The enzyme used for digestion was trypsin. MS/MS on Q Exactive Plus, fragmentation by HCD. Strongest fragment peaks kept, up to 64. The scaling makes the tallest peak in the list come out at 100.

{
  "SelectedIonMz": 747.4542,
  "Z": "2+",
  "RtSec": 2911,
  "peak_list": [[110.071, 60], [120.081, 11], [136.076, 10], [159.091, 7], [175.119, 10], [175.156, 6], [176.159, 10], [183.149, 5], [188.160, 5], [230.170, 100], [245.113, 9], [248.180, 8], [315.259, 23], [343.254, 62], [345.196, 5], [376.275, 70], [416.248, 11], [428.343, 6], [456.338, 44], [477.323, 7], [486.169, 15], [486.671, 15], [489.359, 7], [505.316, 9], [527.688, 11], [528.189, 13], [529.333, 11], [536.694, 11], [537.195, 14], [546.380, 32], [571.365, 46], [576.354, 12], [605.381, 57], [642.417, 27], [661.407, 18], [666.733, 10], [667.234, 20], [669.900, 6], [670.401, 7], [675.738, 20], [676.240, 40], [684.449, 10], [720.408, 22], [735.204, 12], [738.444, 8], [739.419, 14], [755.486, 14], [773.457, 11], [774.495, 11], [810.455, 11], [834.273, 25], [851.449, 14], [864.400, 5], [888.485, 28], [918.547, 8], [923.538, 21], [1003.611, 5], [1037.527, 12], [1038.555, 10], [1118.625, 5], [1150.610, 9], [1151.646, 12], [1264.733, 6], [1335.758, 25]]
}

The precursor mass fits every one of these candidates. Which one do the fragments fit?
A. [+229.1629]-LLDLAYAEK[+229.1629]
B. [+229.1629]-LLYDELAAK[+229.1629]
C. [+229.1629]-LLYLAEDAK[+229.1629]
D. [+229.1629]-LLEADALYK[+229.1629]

A
Matched ions (b and y): 14 for A, 6 for B, 6 for C and 6 for D.

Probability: 99%
Matched peaks:
230.170  tag ion
376.275  y(1)
343.254  b(1)
571.365  b(3)
456.338  b(2)
315.259  a(1)
923.538  y(6)
755.486  b(5)
739.419  y(4)
1151.646  y(8)
576.354  y(3)
810.455  y(5)
136.076  Imm-Y
684.449  b(4)
505.316  y(2)
738.444  precursor-H2O++
918.547  b(6)
428.343  a(2)
1118.625  b(8)